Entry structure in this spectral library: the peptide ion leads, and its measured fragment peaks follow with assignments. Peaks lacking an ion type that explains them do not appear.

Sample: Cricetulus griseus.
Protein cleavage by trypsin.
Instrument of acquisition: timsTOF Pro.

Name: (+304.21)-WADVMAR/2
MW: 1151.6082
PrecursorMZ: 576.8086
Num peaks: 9
159.093 100 imm W
459.232 7 y4-NH3
476.263 22 y4
491.295 2 b1
591.291 6 y5
662.326 5 y6
677.355 23 b3
776.424 3 b4
1152.610 7 prec
Confidence: very strong, 99%

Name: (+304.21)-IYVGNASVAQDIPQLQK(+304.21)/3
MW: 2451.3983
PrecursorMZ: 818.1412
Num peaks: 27
136.077 19 imm Y
305.213 3 tag ion
315.130 10 int. AQD
418.298 11 b1
450.776 2 y5-NH3++
451.318 22 y1
467.259 2 int. PQLQ
561.362 5 y2-H2O
562.346 3 y2-NH3
579.375 21 y2
581.361 24 b2
680.426 26 b3
692.461 22 y3
737.449 21 b4
820.514 11 y4
851.487 20 b5
917.572 100 y5
922.532 22 b6
991.555 35 b7-H2O
1009.555 18 b7
1030.647 4 y6
1090.616 9 b8-H2O
1108.636 5 b8
1145.686 4 y7
1179.666 5 b9
1422.755 12 b11
1535.831 4 b12
Confidence: very strong, 99%